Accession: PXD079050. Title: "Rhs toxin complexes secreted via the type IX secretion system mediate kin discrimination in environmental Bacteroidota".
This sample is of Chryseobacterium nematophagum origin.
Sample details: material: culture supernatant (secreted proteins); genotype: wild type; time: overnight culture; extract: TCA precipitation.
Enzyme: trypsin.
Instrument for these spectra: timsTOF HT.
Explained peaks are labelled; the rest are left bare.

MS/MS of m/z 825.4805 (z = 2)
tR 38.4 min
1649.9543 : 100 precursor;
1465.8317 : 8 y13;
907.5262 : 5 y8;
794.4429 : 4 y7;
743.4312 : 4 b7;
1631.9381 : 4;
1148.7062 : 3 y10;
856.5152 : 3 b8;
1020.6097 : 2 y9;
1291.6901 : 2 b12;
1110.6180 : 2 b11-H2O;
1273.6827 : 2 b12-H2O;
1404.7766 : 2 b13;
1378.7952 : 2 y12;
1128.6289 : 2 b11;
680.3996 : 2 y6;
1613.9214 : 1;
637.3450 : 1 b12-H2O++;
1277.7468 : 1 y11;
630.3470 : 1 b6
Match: AISTEKLINGTYIVK - 99%
PTMs: none | Backbone bonds with an ion: 11 of 14 | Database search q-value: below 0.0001 | Protein: T9SS C-terminal target domain-containing protein (D1632_13320, A0A3M7L755) | Position in protein: 836-850 | Measured neutral mass: 1648.946 Da | Order not shown by the fragments: A1-I2, G10-T11, V14-K15